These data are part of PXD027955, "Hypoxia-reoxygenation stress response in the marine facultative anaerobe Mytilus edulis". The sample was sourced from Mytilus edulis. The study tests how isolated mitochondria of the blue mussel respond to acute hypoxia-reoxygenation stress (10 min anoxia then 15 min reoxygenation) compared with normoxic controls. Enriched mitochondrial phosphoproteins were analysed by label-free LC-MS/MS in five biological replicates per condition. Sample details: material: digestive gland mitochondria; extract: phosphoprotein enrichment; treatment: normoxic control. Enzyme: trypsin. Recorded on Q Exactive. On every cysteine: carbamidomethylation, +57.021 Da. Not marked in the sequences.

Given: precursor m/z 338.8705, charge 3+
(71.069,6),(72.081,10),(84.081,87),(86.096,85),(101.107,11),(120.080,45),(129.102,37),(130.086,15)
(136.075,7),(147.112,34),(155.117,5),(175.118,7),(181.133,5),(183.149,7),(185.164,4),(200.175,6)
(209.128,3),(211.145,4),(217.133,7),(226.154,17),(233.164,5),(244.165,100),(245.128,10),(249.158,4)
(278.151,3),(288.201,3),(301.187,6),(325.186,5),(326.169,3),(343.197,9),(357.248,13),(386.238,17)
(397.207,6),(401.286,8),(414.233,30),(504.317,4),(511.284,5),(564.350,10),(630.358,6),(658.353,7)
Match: KVDAPFIPK
Estimated probability: 99%
PTMs: none
Matched intensity: 88%
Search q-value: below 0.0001
Observed mass: 1013.590 Da
Marked peaks: y1 +K (147.112), y2 +P (244.165), y3 +I (357.248), y4 +F (504.317), y5(2+) +P (301.187), b3 +KVD (343.197), b4 +A (414.233), b5 +P (511.284), b6 +F (658.353), y1-18 (129.102), y1-17 (130.086), y2-18 (226.154), b2-17 (211.145), b3-18 (325.186), b3-17 (326.169), b4-17 (397.207), a1 (101.107), a2 (200.175), a4 (386.238), a6 (630.358), internal PF-28 (217.133), internal PF (245.128), immonium V (72.081), immonium K-17 (84.081), immonium L/I (86.096), immonium F (120.080)